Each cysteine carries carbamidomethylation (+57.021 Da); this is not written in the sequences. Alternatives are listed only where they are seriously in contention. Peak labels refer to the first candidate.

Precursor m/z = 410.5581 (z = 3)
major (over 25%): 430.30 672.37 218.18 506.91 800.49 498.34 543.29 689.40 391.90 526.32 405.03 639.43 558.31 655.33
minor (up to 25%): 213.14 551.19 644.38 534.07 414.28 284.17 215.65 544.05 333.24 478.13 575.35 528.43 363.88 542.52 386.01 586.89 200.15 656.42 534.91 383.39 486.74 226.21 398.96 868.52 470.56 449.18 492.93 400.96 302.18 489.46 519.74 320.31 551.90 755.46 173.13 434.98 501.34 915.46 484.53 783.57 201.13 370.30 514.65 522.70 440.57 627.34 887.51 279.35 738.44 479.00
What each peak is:
218.18  y2 +AK
333.24  y3 +D
430.30  y4 +P
215.65  y4²⁺
486.74  y9²⁺
543.29  y10²⁺ +I
586.89  y11²⁺ +S
414.28  b4
501.34  b5 +S
800.49  b8 +GNK
400.96  b8²⁺
449.18  b9²⁺ +P
506.91  b10²⁺ +D
542.52  b11²⁺ +A
200.15  y2-H2O
391.90  y11³⁺ or b8-H2O²⁺
558.31  y5 or b6
655.33  y6-NH3 or b7-NH3
672.37  y6 or b7
Possible peptides:
* GSIRSGNKPDAK (confidence 99%)
Modified residues: none
Molecular formula: C50H88N18O18
Mass error: +0.1 ppm
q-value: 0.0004
Residues whose order the peaks leave open: G6-K8

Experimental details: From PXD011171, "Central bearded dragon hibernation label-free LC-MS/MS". The sample was sourced from Pogona vitticeps. Digestion was done with trypsin. The instrument in this experiment was Orbitrap Fusion Lumos. Fragments were measured at unit resolution, so match them within 0.5 m/z.